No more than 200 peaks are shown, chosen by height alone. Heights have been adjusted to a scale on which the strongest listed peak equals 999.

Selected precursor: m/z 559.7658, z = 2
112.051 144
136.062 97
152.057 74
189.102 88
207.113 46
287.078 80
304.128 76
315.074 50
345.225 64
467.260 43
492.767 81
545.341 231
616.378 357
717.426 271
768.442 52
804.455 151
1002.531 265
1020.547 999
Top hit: S[+79.9663]FSTASIVAR
Confidence: 0.99
Precursor error: +0.1 ppm | Share of listed intensity explained: 42% | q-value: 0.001 | Protein match: Uncharacterized protein (A0A913XV18) | Stretches of unproven order: S1-F2, S6-I7, V8-R10
Identified fragments: a2 = 287.078, b3-H3PO4 = 304.128, b2 = 315.074, y3 = 345.225, y9-H2O++ = 467.260, y5 = 545.341, y6 = 616.378, y7 = 717.426, y8 = 804.455

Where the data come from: The analysed material came from Exaiptasia diaphana. Phosphoproteomics of the sea anemone Aiptasia comparing aposymbiotic (symbiont-free) and symbiotic anemones. Experimental condition: material: whole anemones; extract: TiO2 phosphopeptide enrichment after high pH fractionation. Protein cleavage by trypsin. Note that fragments of known charge are reported as if singly charged.